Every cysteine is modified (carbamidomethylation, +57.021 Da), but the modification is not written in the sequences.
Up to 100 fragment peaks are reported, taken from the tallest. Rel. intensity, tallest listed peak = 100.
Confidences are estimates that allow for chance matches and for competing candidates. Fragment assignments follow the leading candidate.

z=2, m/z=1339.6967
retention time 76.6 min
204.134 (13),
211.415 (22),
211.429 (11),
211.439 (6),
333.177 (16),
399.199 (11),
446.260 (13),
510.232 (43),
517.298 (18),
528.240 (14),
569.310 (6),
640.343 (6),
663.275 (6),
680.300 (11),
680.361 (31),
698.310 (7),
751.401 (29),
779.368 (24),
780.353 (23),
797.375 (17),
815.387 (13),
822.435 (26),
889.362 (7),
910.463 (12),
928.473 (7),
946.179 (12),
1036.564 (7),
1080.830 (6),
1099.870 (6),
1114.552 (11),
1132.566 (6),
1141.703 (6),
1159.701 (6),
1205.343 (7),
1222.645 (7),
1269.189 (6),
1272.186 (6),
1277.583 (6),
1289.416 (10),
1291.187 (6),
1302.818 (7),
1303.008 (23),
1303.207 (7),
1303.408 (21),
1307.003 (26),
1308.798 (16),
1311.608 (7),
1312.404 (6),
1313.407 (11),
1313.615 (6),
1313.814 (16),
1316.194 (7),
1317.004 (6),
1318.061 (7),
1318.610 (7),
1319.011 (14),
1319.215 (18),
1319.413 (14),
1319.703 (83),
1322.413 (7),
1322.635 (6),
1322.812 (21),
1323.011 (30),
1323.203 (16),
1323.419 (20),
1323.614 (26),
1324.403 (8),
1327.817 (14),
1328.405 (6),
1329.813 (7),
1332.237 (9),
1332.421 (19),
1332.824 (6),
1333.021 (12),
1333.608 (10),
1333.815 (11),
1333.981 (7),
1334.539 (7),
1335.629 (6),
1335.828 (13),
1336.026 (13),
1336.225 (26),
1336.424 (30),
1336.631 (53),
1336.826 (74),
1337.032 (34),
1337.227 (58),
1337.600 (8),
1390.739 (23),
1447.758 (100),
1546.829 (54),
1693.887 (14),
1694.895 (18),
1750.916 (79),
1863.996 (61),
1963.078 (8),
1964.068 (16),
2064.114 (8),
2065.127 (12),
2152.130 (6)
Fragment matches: [(204.134, "y2"), (333.177, "y3"), (446.260, "y4"), (517.298, "y5"), (680.361, "y6"), (751.401, "y7"), (822.435, "y8"), (1036.564, "y10"), (1222.645, "y11"), (1319.703, "y12"), (1390.739, "y13"), (1447.758, "y14"), (1546.829, "y15"), (1693.887, "y16"), (1750.916, "y17"), (1863.996, "y18"), (1963.078, "y19"), (2064.114, "y20"), (528.240, "b5"), (815.387, "b8"), (928.473, "b9"), (1132.566, "b11"), (510.232, "b5-H2O"), (698.310, "b7-H2O"), (797.375, "b8-H2O"), (910.463, "b9-H2O"), (1114.552, "b11-H2O"), (399.199, "internal-VGNQ"), (569.310, "internal-PWTLA"), (640.343, "internal-PWTLAA"), (1694.895, "y16 isotope"), (1964.068, "y19 isotope"), (2065.127, "y20 isotope")]
Proposed sequence: EVGNQSTVLGFVGAPWTLAAYAIEGK
Certainty: 99%
PTMs: none
Chemical formula: C123H188N30O37
Error: +1.4 ppm
Share of listed intensity explained: 45%
Protein: Uroporphyrinogen decarboxylase (hemE, P54224)
Location: 135-160
Protein's organism: Synechocystis sp.
Precursor neutral mass: 2677.379 Da

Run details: Taxon: Synechocystis sp. PCC 6803 substr. GT-I. The sample: strain: PCC 6803 substrain GT-I; material: cells; medium: BG-11; setting: turbidostat photobioreactor, artificial day-night light regime, 7% CO2. Protease: trypsin. Instrument = Q Exactive HF; fragmentation = HCD.